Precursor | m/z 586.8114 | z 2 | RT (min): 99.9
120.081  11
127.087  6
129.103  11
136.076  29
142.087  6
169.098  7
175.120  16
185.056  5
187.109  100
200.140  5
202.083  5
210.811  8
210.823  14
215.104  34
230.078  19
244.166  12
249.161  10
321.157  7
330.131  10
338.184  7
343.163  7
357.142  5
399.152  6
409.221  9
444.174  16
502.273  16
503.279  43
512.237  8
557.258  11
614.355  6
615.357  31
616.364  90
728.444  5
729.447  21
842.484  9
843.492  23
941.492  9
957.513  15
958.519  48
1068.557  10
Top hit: DVDNLQGQRK (confidence 45%); another sequence or form (confidence 55%)
Neutral mass: 1171.608 Da
Fragment matches: y_5 = 616.364 | y_6 +L = 729.447 | y_7 +N = 843.492 | y_8 +D = 958.519 | b_2 +DV = 215.104 | b_3 +D = 330.131 | b_4 +N = 444.174 | b_5 +L = 557.258 | y_1-H2O = 129.103 | y_8-NH3 = 941.492 | a_2 = 187.109 | int DN-CO = 202.083 | int DN = 230.078 | int DNL = 343.163

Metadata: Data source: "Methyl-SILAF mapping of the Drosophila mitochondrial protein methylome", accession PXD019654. Source organism: Drosophila melanogaster. Proteins were subjected to digestion with trypsin. These are HCD spectra.